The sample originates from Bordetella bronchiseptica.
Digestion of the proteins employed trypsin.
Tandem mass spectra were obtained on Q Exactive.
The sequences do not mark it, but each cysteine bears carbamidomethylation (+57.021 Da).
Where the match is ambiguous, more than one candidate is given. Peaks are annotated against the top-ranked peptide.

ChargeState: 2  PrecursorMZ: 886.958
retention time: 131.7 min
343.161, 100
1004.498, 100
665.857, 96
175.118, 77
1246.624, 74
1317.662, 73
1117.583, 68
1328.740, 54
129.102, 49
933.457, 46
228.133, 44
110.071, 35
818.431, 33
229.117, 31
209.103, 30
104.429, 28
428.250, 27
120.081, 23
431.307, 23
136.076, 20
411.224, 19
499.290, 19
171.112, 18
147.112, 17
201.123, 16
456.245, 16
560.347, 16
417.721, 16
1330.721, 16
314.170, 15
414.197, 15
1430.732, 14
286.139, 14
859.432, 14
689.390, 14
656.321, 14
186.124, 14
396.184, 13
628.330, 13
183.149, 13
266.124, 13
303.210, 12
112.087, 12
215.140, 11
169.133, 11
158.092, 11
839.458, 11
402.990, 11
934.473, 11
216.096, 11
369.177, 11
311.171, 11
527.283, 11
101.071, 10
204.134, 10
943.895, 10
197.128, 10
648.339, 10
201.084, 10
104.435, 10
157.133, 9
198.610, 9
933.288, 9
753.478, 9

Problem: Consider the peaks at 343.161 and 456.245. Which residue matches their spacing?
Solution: Peak-to-peak difference 113.084; matches leucine or isoleucine (L/I), residue mass 113.084.

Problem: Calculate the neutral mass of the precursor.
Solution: M = (m/z − 1.00728) × 2 = 1771.901 Da.

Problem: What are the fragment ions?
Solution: 175.118 [y1 +R], 303.210 [y2 +K], 431.307 [y3 +K], 560.347 [y4 +E], 689.390 [y5 +E], 818.431 [y6 +E], 933.457 [y7 +D], 1004.498 [y8 +A], 1117.583 [y9 +L], 1246.624 [y10 +E], 1317.662 [y11 +A], 1430.732 [y12 +L], 228.133 [b3 +GGL], 343.161 [b4 +D], 456.245 [b5 +L], 527.283 [b6 +A], 656.321 [b7 +E], 158.092 [y1-NH3], 428.250 [a5], 628.330 [a7], 171.112 [internal GL], 201.084 [internal AE], 201.123 [internal LD-CO], 229.117 [internal LD], 286.139 [internal GLD], 314.170 [internal LAE], 112.087 [imm R-NH3]

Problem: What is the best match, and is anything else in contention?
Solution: GGLDLAELADEEEKKR [near certain, 99%]

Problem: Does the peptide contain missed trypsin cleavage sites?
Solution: Count: 2. Location: after K14 and K15.